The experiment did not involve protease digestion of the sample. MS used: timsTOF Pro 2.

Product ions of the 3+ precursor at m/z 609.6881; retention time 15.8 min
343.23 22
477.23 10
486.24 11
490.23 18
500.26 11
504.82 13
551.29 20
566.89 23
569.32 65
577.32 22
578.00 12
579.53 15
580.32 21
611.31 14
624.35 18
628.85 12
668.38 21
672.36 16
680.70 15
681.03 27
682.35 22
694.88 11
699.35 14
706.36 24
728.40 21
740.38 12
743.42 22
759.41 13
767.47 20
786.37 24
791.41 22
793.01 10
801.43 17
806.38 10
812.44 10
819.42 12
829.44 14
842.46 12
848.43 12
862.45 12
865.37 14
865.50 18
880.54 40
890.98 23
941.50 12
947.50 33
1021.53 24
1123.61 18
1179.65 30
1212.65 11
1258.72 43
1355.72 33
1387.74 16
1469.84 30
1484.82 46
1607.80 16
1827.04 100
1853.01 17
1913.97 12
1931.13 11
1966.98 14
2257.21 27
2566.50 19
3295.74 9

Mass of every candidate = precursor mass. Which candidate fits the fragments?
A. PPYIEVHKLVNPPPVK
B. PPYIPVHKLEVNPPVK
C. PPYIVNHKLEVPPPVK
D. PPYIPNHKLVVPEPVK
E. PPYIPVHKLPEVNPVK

The answer is D.

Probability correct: 99%
Annotation: 1827.04 = precursor, 569.32 = y(5), 1484.82 = b(13), 1258.72 = b(11), 880.54 = y(8), 1355.72 = b(12), 947.50 = b(8), 1469.84 = y(13), 791.41 = b(14)(2+), 577.32 = y(15)(3+), 682.35 = b(6), 343.23 = y(3), 668.38 = y(6), 580.32 = b(10)(2+), 767.47 = y(7), 865.50 = y(15)(2+), 801.43 = b(7)-H2O, 504.82 = y(9)(2+), 819.42 = b(7)